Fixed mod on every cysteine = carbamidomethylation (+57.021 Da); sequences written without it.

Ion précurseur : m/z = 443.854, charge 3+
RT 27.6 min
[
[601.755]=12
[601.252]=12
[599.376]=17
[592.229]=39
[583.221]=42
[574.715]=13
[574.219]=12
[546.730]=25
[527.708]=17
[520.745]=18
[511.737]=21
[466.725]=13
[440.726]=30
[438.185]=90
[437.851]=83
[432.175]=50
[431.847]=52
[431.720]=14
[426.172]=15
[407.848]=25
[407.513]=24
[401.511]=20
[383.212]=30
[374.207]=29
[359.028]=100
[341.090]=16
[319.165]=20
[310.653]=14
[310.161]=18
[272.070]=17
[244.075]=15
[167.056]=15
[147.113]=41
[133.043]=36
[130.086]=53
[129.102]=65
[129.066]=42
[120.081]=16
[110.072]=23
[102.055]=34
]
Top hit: ECCDKPLLEK and a calcium ion in place of two protons (+37.947 Da), position not fixed by the fragments
Certainty: highly likely, 90%
Measured neutral mass: 1328.540 Da
Ions assigned:
- 147.113: y1 +K
- 599.376: y5
- 440.726: y7^2+ +D(+37.95)K
- 520.745: y8^2+ +C
- 527.708: b8^2+
- 592.229: b9^2+ +E
- 129.102: y1-H2O
- 130.086: y1-NH3
- 431.720: y7-H2O^2+
- 511.737: y8-H2O^2+
- 272.070: b2-H2O
- 583.221: b9-H2O^2+
- 102.055: a1
- 437.851: parent-H2O^3+
- 438.185: parent-NH3^3+
- 133.043: C(cam) immonium

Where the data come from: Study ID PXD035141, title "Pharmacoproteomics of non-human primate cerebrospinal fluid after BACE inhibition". This sample is of Macaca mulatta origin. Conditions of this sample: material: cerebrospinal fluid. Enzyme: trypsin. MS2 spectra: HCD, acquired on Q Exactive.